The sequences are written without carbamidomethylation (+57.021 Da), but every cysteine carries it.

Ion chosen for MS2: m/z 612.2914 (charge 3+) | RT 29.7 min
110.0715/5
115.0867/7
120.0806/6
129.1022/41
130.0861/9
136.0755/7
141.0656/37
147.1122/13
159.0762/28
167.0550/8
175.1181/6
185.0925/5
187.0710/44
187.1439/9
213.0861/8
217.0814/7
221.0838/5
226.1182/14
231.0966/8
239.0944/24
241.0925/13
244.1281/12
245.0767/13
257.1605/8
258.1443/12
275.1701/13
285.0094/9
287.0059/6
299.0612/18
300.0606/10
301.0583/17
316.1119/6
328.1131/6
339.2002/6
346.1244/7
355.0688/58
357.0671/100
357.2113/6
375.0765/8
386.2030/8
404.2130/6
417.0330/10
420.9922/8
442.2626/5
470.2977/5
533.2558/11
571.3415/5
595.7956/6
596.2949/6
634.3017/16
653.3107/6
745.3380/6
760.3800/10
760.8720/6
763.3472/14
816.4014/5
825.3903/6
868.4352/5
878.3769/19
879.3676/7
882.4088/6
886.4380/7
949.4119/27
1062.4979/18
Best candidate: ADETLDKLADETEEQK (very strong, 99%)
Mods: none
Formula: C75H123N19O34
Calculated mass: 1833.8480 Da
Intensity explained: 44%
Bonds covered: 14 of 15
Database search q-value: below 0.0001
Observed mass: 1833.852 Da
Peak assignments:
  147.1122 y1
  275.1701 y2
  404.2130 y3
  533.2558 y4
  634.3017 y5
  763.3472 y6
  878.3769 y7
  949.4119 y8
  1062.4979 y9
  595.7956 y10++
  653.3107 y11++
  760.3800 y13++
  882.4088 y15++
  187.0710 b2
  316.1119 b3
  886.4380 b8
  129.1022 y1-H2O
  130.0861 y1-NH3
  257.1605 y2-H2O
  258.1443 y2-NH3
  386.2030 y3-H2O
  745.3380 y6-H2O
  868.4352 b8-H2O
  159.0762 a2
  328.1131 internal DET-H2O
  346.1244 internal DET
  357.2113 internal LDK
  470.2977 internal LDKL
  596.2949 y10++ isotope

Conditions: The peptides come from proteins digested with trypsin. Spectra from Q Exactive, fragmentation method HCD.